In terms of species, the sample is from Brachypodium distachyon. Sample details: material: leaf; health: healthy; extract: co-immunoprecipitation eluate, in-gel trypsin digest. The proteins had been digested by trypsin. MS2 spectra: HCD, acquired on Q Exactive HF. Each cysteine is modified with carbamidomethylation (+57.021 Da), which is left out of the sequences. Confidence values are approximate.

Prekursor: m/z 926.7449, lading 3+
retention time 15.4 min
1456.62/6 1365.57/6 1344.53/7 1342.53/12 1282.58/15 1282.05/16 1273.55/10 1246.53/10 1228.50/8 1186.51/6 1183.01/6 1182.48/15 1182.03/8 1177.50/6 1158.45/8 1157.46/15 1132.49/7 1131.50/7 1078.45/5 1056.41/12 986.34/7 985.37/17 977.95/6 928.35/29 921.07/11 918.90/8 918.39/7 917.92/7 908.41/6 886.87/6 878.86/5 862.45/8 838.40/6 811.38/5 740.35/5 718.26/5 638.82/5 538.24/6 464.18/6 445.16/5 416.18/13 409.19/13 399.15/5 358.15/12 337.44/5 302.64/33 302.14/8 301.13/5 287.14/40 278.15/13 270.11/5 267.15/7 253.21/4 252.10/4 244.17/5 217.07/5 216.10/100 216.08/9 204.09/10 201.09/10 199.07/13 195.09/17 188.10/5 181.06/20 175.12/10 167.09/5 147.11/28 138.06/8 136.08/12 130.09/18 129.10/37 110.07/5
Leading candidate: SQAETGEIKGHYLNATAGTCEEMMK + a sodium ion in place of a proton (+21.982 Da) (site open)
How sure: 0.90
Neutral mass: 2777.213 Da
Ions assigned:
216.10: b2
287.14: b3
129.10: y1-H2O
928.35: y7
147.11: y1
130.09: y1-NH3
985.37: y8
195.09: internal GH
1282.05: y23²⁺
1157.46: y10
416.18: b4
278.15: y2
199.07: b2-NH3
409.19: y3
136.08: Imm-Y
1056.41: y9
358.15: internal GHY
1342.53: y12
921.07: prec-NH3³⁺
1273.55: y23-NH3²⁺
1246.53: y22²⁺
201.09: internal AE
1228.50: y11
302.14: internal AET
1182.03: y21²⁺
1131.50: y20²⁺
538.24: y4
811.38: b15²⁺
167.09: internal GH-CO
399.15: b4-NH3
110.07: Imm-H
301.13: internal HY
270.11: b3-NH3
188.10: a2